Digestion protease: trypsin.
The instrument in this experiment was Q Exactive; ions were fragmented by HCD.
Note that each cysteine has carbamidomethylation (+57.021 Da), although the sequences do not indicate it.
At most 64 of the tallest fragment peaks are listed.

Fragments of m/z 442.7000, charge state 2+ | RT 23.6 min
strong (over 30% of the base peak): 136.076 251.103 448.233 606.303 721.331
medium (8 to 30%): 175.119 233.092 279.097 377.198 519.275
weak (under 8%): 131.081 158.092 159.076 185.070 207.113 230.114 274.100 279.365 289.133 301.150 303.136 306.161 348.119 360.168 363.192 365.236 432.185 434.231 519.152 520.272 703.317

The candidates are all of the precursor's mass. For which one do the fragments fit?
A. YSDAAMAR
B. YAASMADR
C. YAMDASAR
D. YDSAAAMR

D - YDSAAAMR. b and y ions that find a matching peak: 6 for A, 2 for B, 2 for C and 8 for D.

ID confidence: 99%
Peak labels: 131.081 (internal SA-CO); 136.076 (immonium Y); 158.092 (y1-NH3); 159.076 (internal SA); 175.119 (y1); 230.114 (internal SAA); 251.103 (a2); 279.097 (b2); 289.133 (y2-NH3); 301.150 (internal SAAA); 306.161 (y2); 348.119 (b3-H2O); 360.168 (y3-NH3); 377.198 (y3); 448.233 (y4); 519.275 (y5); 606.303 (y6); 703.317 (y7-H2O); 721.331 (y7)